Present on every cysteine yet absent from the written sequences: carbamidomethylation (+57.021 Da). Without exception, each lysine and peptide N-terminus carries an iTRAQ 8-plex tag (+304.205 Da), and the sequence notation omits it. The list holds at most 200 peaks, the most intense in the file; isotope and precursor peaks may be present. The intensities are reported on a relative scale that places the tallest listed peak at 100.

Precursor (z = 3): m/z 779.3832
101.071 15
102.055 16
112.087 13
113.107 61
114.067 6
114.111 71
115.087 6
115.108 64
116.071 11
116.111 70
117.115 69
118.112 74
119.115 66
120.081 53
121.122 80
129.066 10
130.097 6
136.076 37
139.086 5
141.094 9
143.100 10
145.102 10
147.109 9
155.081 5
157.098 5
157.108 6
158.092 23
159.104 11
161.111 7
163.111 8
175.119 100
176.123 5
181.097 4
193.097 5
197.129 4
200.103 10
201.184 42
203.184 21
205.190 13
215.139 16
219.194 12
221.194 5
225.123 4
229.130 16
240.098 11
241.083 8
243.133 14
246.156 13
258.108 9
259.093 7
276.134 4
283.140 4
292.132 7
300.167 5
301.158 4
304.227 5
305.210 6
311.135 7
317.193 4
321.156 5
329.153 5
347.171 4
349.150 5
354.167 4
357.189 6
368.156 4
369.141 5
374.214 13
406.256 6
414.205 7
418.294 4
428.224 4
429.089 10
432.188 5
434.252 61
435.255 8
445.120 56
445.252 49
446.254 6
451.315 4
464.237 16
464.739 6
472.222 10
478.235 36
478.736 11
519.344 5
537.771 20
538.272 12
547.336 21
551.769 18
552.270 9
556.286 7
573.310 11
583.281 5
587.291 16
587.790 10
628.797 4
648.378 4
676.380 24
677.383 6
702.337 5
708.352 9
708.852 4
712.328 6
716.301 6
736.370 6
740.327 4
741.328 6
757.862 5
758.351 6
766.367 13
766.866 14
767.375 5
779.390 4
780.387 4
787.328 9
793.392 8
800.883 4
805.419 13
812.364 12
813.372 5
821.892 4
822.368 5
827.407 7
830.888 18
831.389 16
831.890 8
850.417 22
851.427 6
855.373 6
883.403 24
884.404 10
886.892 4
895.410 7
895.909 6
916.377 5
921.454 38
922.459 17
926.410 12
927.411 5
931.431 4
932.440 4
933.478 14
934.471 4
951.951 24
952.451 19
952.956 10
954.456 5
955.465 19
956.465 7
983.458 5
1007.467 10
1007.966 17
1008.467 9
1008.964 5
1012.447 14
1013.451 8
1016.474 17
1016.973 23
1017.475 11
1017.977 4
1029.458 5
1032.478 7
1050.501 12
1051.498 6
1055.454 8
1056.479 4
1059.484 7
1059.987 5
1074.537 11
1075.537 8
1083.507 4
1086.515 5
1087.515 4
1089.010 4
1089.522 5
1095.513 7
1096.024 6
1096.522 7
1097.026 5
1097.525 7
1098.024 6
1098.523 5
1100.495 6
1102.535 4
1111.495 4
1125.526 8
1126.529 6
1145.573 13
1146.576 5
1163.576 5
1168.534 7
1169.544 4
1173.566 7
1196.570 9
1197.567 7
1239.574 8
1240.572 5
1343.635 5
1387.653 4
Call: ELEEQFALEAGGYQAGAAR and a sodium ion in place of a proton (+21.982 Da), position not fixed by the fragments
Confidence: probable
Measured neutral mass: 2335.128 Da
Identified fragments: 101.071 is Imm-Q, 102.055 is Imm-E, 112.087 is Imm-R-NH3, 113.107 is reporter ion, 114.111 is reporter ion, 115.108 is reporter ion, 116.111 is reporter ion, 117.115 is reporter ion, 118.112 is reporter ion, 119.115 is reporter ion, 121.122 is reporter ion, 129.066 is internal AG, 136.076 is Imm-Y, 157.108 is y1-H2O+, 158.092 is y1-NH3+, 175.119 is y1+, 176.123 is y1+ isotope, 200.103 is internal QA, 215.139 is internal LE-CO, 225.123 is internal LE-H2O, 229.130 is y2-NH3+, 240.098 is internal EAG-H2O, 243.133 is internal LE, 246.156 is y2+, 258.108 is internal EAG, 276.134 is internal QF, 292.132 is internal YQ, 300.167 is y3-NH3+, 305.210 is cleaved tag, 317.193 is y3+, 347.171 is internal QFA, 349.150 is internal GYQ, 357.189 is y4-NH3+, 374.214 is y4+, 406.256 is a1+, 428.224 is y5-NH3+, 434.252 is b1+, 435.255 is b1+ isotope, 445.252 is y5+, 446.254 is y5+ isotope, 519.344 is a2+, 547.336 is b2+, 556.286 is y6-NH3+, 573.310 is y6+, 676.380 is b3+, 677.383 is b3+ isotope, 736.370 is y7+, 779.390 is p+++, 793.392 is y8+, 822.368 is y16-NH3++, 827.407 is b4+, 830.888 is y16++, 831.389 is y16++ isotope, 831.890 is y16++ 2nd isotope, 850.417 is y9+, 851.427 is y9+ isotope, 886.892 is y17-NH3++, 895.410 is y17++, 895.909 is y17++ isotope, 921.454 is y10+, 922.459 is y10+ isotope, 951.951 is y18++, 952.451 is y18++ isotope, 952.956 is y18++ 2nd isotope, 955.465 is b5+, 956.465 is b5+ isotope, 1032.478 is y11-H2O+, 1050.501 is y11+, 1051.498 is y11+ isotope, 1074.537 is a6+, 1075.537 is a6+ isotope, 1102.535 is b6+, 1145.573 is y12-H2O+, 1146.576 is y12-H2O+ isotope, 1163.576 is y12+, 1173.566 is b7+

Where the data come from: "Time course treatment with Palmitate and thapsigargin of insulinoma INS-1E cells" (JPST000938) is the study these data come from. Sample origin: Rattus rattus. Recorded for this sample: material: INS-1E insulinoma cells; strain: INS-1E. Enzyme: trypsin. Measured on LTQ Orbitrap Velos (HCD).